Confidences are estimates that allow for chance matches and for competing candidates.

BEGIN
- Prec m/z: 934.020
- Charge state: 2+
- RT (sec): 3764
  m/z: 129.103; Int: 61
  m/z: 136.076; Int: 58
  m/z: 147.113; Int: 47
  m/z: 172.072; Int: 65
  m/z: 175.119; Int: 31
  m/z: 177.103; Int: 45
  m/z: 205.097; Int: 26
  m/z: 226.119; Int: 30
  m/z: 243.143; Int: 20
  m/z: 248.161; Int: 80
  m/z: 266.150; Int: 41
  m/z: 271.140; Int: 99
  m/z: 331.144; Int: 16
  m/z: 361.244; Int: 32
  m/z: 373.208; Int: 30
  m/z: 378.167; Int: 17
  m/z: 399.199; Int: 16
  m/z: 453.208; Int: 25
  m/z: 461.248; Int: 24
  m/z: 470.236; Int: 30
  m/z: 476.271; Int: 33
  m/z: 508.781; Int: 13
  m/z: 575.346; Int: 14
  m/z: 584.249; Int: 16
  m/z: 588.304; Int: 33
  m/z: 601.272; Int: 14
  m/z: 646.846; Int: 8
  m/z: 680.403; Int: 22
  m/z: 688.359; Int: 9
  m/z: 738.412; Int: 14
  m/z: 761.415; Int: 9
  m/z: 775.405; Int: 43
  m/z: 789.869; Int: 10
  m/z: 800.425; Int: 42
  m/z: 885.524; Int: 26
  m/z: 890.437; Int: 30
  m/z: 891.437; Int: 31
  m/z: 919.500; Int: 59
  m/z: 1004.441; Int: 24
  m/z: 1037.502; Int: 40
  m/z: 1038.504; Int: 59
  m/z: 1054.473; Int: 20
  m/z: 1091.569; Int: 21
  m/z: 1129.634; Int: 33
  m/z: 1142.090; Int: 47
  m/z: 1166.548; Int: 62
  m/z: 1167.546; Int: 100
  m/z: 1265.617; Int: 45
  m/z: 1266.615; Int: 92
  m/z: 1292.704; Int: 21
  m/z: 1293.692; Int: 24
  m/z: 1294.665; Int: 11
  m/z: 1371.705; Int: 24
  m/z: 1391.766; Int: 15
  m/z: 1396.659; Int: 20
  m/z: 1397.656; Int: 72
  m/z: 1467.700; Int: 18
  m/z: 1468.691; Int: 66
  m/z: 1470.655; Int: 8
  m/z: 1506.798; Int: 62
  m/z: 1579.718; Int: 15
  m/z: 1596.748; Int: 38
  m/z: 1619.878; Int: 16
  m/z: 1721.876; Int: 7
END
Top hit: LRNLTYSAPLYVDITK 99%
Calculated monoisotopic mass: 1866.0251 Da
Bond coverage: 8 of 15
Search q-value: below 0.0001
Protein match: DNA-directed RNA polymerase II subunit RPB2 (Polr2b, Q8CFI7)
Location: 115-130
Taxon: Mus musculus
Neutral mass: 1866.025 Da
Peak annotations:
ion	m/z
y1-H2O	129.103
imm(Y)	136.076
y1	147.113
y2	248.161
y3	361.244
internal YVD	378.167
y4	476.271
b9^2	508.781
y5	575.346
internal PLYVD	588.304
b11^2	646.846
y6	738.412
b8	919.500
b10	1129.634
b11	1292.704
b12	1391.766
b13	1506.798
b14	1619.878
Probably co-isolated: NGVQAMVEFDSVQSAQR [z=2] - b2 172.072, y1 175.119, b3 271.140, b4 399.199, y4 461.248, b5 470.236, y7 775.405, y8 890.437, y9 1037.502, y10 1166.548, y11 1265.617, y12 1396.659, y13 1467.700

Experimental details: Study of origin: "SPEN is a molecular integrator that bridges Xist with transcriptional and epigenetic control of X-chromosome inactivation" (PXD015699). Organism: Mus musculus. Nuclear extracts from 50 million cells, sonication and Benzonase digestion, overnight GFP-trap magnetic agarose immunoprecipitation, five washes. Conditions of this sample: material: nuclear extract; extract: GFP-trap immunoprecipitate. Enzyme: trypsin. Fragmentation: HCD; instrument: Q Exactive HF-X.